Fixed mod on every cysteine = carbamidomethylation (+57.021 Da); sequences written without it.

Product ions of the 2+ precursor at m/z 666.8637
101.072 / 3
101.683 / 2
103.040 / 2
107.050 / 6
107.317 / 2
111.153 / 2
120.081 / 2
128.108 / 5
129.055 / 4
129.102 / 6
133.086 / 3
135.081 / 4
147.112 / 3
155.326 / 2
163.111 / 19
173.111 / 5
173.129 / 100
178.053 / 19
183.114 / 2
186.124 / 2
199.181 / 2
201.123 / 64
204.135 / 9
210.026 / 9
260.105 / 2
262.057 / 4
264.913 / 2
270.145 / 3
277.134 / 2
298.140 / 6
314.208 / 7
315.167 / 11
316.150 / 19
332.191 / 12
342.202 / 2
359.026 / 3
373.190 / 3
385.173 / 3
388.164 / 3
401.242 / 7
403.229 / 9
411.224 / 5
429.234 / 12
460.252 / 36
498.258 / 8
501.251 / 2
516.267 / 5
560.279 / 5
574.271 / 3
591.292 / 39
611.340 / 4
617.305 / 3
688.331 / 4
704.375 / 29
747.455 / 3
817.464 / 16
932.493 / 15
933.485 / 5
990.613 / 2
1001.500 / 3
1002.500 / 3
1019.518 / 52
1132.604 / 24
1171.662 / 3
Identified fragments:
147.112 y1 +K
204.135 y2 +G
332.191 y3 +Q
403.229 y4 +A
460.252 y5 +G
591.292 y6 +M
704.375 y7 +L
817.464 y8 +L
932.493 y9 +D
1019.518 y10 +S
1132.604 y11 +I
201.123 b2 +SI
314.208 b3 +I
401.242 b4 +S
516.267 b5 +D
129.102 y1-H2O
186.124 y2-H2O
315.167 y3-NH3
574.271 y6-NH3
1001.500 y10-H2O
1002.500 y10-NH3
183.114 b2-H2O
498.258 b5-H2O
611.340 b6-H2O
173.129 a2
260.105 MGA internal
298.140 ISD-H2O internal
316.150 ISD internal
342.202 DLL internal
373.190 LMGA internal
388.164 MGAQ internal
429.234 IISD internal
101.072 immonium Q
Interpretation: SIISDLLMGAQGK (confident, 99%)
Modified residues: none
Share of listed intensity explained: 79%
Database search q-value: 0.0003
Observed mass: 1331.713 Da
Stretches of unproven order: S1-I2

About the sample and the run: The digest was prepared with trypsin. These are HCD spectra acquired on Q Exactive.